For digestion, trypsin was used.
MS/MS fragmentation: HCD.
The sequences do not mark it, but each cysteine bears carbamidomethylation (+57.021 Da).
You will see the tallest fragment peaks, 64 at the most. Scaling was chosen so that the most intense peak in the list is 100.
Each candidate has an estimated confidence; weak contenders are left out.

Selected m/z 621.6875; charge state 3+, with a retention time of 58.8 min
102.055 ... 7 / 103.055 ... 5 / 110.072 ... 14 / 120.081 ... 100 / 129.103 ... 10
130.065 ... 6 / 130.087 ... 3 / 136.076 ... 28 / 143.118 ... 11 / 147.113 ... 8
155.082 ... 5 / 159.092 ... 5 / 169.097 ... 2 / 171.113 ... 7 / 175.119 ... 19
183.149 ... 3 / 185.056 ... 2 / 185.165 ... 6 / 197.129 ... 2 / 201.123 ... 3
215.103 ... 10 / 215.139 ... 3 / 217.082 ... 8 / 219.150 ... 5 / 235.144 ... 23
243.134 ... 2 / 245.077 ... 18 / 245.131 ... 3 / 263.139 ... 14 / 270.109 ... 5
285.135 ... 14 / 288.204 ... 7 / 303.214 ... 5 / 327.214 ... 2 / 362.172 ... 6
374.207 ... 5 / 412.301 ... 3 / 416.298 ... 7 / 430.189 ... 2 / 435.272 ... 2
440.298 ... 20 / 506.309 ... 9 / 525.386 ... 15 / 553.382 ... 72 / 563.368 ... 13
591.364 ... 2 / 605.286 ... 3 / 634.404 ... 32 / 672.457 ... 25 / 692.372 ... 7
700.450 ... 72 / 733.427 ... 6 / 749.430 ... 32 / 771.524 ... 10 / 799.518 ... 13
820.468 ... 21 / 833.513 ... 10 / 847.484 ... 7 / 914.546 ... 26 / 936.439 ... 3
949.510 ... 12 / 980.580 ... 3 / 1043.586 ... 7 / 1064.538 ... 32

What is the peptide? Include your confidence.
1. RGLLLFVDEADAFLRK [0.99]

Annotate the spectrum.
147.113 (y_1), 303.214 (y_2), 416.298 (y_3), 563.368 (y_4), 634.404 (y_5), 749.430 (y_6), 820.468 (y_7), 949.510 (y_8), 1064.538 (y_9), 327.214 (b_3), 440.298 (b_4), 553.382 (b_5), 700.450 (b_6), 799.518 (b_7), 914.546 (b_8), 1043.586 (b_9), 129.103 (y_1-H2O), 130.087 (y_1-NH3), 412.301 (a_4), 525.386 (a_5), 672.457 (a_6), 771.524 (a_7), 143.118 (int(GL-CO)), 171.113 (int(GL)), 215.103 (int(VD)), 217.082 (int(DE-CO)), 245.077 (int(DE)), 362.172 (int(FVD)), 102.055 (imm. E), 120.081 (imm. F)

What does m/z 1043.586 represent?
That peak, m/z 1043.586, is b_9: the first 9 residues (RGLLLFVDE), charge 1+.

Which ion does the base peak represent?
Assignment for m/z 120.081: imm. F, i.e. the immonium ion of phenylalanine.

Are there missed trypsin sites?
Number missed: 2, directly after R1 and R15.

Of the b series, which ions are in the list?
b3, b4, b5, b6, b7, b8 and b9.